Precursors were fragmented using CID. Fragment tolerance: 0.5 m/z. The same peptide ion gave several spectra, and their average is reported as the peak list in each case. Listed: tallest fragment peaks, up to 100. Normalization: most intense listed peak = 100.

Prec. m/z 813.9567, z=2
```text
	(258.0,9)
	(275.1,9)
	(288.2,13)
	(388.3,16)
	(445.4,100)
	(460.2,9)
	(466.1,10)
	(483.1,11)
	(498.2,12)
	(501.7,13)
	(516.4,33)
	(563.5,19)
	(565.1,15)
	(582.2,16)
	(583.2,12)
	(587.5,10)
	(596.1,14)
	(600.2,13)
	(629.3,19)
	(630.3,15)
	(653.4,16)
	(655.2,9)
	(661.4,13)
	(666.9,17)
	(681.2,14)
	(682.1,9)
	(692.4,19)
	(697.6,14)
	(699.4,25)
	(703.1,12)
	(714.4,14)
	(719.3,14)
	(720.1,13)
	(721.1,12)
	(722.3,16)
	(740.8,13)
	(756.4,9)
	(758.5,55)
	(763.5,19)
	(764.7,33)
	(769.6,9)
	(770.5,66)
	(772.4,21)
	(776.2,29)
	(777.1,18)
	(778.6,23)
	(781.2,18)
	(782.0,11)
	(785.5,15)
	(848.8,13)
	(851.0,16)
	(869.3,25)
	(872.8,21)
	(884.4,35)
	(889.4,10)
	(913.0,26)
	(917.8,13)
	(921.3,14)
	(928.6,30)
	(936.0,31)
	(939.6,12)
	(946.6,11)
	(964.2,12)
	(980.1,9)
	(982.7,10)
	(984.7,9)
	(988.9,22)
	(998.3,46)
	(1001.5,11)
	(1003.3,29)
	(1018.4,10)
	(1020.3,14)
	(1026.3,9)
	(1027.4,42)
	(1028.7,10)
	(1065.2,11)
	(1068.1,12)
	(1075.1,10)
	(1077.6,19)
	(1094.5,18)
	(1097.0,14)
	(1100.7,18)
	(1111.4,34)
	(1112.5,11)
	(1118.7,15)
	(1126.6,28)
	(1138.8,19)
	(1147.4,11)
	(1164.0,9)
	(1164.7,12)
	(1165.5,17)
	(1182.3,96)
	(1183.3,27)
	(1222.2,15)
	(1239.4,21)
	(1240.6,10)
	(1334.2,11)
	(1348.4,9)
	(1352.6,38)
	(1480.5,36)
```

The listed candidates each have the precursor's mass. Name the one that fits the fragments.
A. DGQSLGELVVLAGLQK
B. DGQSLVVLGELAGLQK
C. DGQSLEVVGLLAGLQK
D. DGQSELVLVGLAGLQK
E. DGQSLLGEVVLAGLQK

B.

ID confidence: near certain, 98%
Fragment assignments: [(258.0, "y2-NH3"), (275.1, "y2"), (445.4, "y4"), (483.1, "b5-H2O"), (498.2, "y5-H2O"), (516.4, "y5"), (582.2, "b6-H2O"), (600.2, "b6"), (629.3, "y6"), (681.2, "b7-H2O"), (699.4, "b7"), (756.4, "y15 2+"), (758.5, "y7"), (869.3, "b9"), (998.3, "b10"), (1027.4, "y10"), (1094.5, "b11-NH3"), (1111.4, "b11"), (1112.5, "b11 isotope"), (1126.6, "y11"), (1165.5, "b12-NH3"), (1182.3, "b12"), (1183.3, "b12 isotope"), (1239.4, "b13"), (1240.6, "b13 isotope"), (1352.6, "b14"), (1480.5, "b15")]